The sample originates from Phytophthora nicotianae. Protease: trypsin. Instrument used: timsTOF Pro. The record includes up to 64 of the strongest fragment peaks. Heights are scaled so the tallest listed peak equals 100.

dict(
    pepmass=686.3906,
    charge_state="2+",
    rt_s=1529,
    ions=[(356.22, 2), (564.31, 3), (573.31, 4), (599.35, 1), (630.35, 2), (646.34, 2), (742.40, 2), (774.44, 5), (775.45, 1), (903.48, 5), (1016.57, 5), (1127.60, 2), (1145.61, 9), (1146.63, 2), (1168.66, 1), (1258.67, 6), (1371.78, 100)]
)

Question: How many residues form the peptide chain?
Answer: Peptide length = 12 residues.

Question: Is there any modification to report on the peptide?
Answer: No, there is none to report.

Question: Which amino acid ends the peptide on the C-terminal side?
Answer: That is lysine (K).

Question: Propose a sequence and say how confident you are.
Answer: LIELEKELEAGK
Reliability: confident, 99%

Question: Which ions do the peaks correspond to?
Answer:
y6: 646.34
y7: 774.44
y8: 903.48
y9: 1016.57
y10: 1145.61
y10++: 573.31
y11: 1258.67
b3: 356.22
b10: 1168.66
y10-H2O: 1127.60
y10-H2O++: 564.31
precursor: 1371.78

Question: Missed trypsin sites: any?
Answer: 1 found, after K6.

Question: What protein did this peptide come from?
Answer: Creatine kinase (L914_07315, W2LBS9), residues 791 to 802; number of other genes with the same peptide: 1.